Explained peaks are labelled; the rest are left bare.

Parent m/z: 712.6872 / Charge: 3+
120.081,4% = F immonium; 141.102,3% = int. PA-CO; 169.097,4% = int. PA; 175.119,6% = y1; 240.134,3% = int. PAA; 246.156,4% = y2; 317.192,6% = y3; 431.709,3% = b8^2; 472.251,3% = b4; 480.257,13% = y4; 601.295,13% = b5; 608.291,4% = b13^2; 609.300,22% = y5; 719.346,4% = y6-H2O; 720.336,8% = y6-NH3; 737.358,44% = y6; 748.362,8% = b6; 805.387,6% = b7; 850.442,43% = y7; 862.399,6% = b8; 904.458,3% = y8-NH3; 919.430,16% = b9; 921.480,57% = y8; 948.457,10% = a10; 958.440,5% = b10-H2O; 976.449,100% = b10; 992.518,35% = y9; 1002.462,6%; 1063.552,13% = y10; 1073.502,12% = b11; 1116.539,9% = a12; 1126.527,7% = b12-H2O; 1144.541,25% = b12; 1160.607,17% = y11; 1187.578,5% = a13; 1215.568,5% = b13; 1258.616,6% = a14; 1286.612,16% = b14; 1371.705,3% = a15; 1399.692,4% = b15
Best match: RDSLEFGGGGPAAALQEYAAR (prob. 0.99)
PTMs: none | Molecular formula: C92H142N28O31 | Calculated mass: 2135.0396 Da | Precursor mass error: +0.1 ppm | Share of listed intensity explained: 99% | Bonds covered: 17 of 20 | Observed mass: 2135.040 Da | Stretches of unproven order: R1-L4

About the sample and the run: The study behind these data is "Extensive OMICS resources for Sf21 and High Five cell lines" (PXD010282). Species in the dataset: Spodoptera frugiperda and Trichoplusia ni. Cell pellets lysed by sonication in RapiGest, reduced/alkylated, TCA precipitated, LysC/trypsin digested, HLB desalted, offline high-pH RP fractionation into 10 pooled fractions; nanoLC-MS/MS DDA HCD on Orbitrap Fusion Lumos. Conditions of this sample: strain: High Five; material: cells; extract: tryptic peptides, high pH reversed-phase prefractionated; method: MaxQuant Andromeda peak list, HCD FTMS. Digested with trypsin. The peak lists were processed by MaxQuant, which moves fragments of known charge to their 1+ m/z.